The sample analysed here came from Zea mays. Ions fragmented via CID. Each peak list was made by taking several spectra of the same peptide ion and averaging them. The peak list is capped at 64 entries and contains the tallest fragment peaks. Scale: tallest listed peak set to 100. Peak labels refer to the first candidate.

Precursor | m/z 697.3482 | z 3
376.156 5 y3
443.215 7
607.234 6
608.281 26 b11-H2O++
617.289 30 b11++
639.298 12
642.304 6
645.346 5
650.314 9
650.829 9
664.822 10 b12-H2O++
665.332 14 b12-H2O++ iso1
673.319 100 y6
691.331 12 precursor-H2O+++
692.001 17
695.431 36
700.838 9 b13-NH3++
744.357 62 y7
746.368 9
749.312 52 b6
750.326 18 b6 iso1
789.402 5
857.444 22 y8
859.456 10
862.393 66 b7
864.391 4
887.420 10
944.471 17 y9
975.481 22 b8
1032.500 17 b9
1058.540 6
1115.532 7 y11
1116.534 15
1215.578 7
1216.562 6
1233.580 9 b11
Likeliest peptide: RNDTFDLLGNSLAPSIYGH - 99%
Mods: none
Residues whose order the peaks leave open: R1-D6, P14-I16, Y17-H19